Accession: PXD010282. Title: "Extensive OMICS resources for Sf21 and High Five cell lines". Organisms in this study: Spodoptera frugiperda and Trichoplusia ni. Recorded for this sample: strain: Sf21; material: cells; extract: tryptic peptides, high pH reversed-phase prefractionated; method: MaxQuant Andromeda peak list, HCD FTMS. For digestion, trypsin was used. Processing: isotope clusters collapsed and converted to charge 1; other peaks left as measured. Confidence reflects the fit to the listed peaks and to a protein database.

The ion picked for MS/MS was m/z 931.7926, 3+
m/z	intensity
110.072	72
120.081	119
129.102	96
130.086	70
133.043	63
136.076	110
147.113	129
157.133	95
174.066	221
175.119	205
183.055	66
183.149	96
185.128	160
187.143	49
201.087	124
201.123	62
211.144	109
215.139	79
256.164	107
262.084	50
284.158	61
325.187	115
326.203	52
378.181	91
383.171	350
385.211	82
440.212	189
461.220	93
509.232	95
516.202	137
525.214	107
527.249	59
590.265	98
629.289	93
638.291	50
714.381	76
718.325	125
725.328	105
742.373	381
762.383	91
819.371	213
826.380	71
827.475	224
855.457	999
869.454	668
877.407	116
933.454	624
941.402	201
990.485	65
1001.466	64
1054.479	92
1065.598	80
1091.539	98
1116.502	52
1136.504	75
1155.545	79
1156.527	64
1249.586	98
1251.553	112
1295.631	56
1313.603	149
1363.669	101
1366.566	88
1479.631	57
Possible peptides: {"RDEDLILPLNDSVSATLDTSIM(+15.99)C(+57.02)AK": 0.99}
PTMs: oxidation on M22 and carbamidomethylation on C23 | Molecular formula: C116H197N31O44S2 | Theoretical neutral mass: 2792.3572 Da | Precursor mass error: -0.4 ppm | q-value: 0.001
Annotation:
110.072	72	none
120.081	119	none
129.102	96	y1-H2O
130.086	70	y1-NH3
133.043	63	immonium C(cam)
136.076	110	none
147.113	129	y1
157.133	95	none
174.066	221	none
175.119	205	none
183.055	66	none
183.149	96	none
185.128	160	none
187.143	49	none
201.087	124	none
201.123	62	y2-NH3
211.144	109	none
215.139	79	none
256.164	107	none
262.084	50	none
284.158	61	none
325.187	115	int(PLN)
326.203	52	none
378.181	91	y3
383.171	350	b3-H2O
385.211	82	none
440.212	189	int(PLND)
461.220	93	y4-CH4SO
509.232	95	none
516.202	137	b4
525.214	107	y4
527.249	59	int(PLNDS)
590.265	98	none
629.289	93	b5
638.291	50	y5
714.381	76	a6
718.325	125	none
725.328	105	y6
742.373	381	b6
762.383	91	y7-CH4SO
819.371	213	none
826.380	71	y7
827.475	224	none
855.457	999	b7
869.454	668	none
877.407	116	y8-CH4SO
933.454	624	none
941.402	201	y8
990.485	65	none
1001.466	64	none
1054.479	92	y9
1065.598	80	b9
1091.539	98	y10-CH4SO
1116.502	52	none
1136.504	75	none
1155.545	79	y10
1156.527	64	none
1249.586	98	none
1251.553	112	none
1295.631	56	none
1313.603	149	y12
1363.669	101	b12-H2O
1366.566	88	none
1479.631	57	none